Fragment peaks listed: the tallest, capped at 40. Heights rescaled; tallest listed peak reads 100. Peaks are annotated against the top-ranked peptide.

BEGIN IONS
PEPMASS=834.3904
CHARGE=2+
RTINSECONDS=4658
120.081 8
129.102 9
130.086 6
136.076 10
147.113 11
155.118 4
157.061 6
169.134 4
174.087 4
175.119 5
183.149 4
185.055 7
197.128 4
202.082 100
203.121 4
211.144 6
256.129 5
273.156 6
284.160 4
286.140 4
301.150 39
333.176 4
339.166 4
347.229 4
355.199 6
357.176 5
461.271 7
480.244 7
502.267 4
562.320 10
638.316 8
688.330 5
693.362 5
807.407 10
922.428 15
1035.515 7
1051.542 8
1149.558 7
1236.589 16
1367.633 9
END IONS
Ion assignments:
147.113  y1
347.229  y3
461.271  y4
562.320  y5
693.362  y6
807.407  y7
922.428  y8
1035.515  y9
1149.558  y10
1236.589  y11
1367.633  y12
202.082  b2
301.150  b3
129.102  y1-18
130.086  y1-17
185.055  b2-17
174.087  a2
273.156  a3
Match: SNVMSNLDNMTNTVK
Estimated confidence: 0.99
Alternatives: n/a
Elemental formula: C66H114N20O26S2
Monoisotopic mass: 1666.7655 Da
Precursor mass error: +0.5 ppm
Cleavages seen: 12 of 14
Order taken from the database: S1-N2, T13-V14

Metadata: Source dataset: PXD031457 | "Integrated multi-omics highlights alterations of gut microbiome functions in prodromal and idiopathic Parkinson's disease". Proteins were digested with trypsin. The mass spectrometer was Q Exactive HF.